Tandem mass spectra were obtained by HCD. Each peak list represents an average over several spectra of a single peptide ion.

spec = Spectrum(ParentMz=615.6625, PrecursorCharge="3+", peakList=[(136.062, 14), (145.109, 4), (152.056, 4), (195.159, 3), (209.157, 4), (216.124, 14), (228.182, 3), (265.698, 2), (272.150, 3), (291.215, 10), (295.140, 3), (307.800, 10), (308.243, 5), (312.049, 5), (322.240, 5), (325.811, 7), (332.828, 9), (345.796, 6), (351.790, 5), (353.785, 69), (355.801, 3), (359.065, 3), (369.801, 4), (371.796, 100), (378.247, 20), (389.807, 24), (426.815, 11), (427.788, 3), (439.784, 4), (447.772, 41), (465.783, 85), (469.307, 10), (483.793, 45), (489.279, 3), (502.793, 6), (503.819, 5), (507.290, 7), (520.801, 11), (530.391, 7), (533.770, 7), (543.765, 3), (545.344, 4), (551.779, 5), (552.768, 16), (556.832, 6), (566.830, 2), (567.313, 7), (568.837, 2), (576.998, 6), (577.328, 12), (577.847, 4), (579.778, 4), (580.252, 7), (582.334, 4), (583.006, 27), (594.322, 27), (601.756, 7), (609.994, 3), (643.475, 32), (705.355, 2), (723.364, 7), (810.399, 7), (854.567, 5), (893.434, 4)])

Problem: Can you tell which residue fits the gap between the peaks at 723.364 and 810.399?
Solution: Measured gap 87.035 versus residue mass 87.032: a match to serine (S).

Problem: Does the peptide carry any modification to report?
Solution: Yes, it has an iTRAQ 4-plex tag on the N-terminus, an iTRAQ 4-plex tag on K1, phosphorylation on T6 and an iTRAQ 4-plex tag on K12.

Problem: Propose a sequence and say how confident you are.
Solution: [iTRAQ4plex]-K[iTRAQ4plex]LIPNT[Phospho]SESESK[iTRAQ4plex]
Certainty: 0.95

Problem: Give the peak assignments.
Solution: y1 (291.22) | y2 (378.25) | y3 (507.29) | y4 (594.32) | y5 (723.36) | y6 (810.40) | y9^2 (601.76) | b1^2 (209.16) | b2 (530.39) | b2^2 (265.70) | b3 (643.48) | b3^2 (322.24) | b5 (854.57) | b5^2 (427.79) | y3-H2O (489.28) | y5-H2O (705.36) | y7-H3PO4 (893.43) | y9-H3PO4^2 (552.77) | b6-H3PO4^2 (469.31) | prec-H3PO4^3 (583.01) | tag ion (145.11)